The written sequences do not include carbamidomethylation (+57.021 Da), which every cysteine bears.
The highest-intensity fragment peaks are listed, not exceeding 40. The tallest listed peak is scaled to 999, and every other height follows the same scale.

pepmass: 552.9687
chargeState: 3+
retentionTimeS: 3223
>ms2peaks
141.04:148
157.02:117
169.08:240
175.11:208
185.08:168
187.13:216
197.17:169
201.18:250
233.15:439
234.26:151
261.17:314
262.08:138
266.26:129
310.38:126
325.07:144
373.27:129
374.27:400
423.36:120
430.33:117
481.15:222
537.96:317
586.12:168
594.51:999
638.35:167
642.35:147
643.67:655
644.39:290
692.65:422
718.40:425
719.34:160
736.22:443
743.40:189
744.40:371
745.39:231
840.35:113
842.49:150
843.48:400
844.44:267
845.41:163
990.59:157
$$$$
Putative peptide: ADSPVLLVDTTDRVR
Probability correct: 0.99
Alternatives: none
Modified residues: none; Chemical formula: C70H121N21O25; Calculated monoisotopic mass: 1655.8842 Da; Error: +0.0 ppm; Cleavages seen: 8 of 14; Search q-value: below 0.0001; Observed mass: 1655.884 Da
Labelled peaks:
- 175.11: y1
- 430.33: y3
- 374.27: y6^2
- 481.15: y8^2
- 537.96: y9^2
- 594.51: y10^2
- 643.67: y11^2
- 736.22: y13^2
- 187.13: b2
- 157.02: y1-H2O
- 169.08: b2-H2O
- 692.65: y12^2 or b13^2

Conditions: The sample was sourced from Mycolicibacterium smegmatis. Recorded for this sample: material: whole cells; medium: Middlebrook 7H9; time: mid-exponential phase (OD600 0.8); genotype: wild type. The peptides result from digestion with trypsin. Mass spectrometer: Orbitrap Fusion. Fragment masses are of low resolution, good to about 0.5 m/z.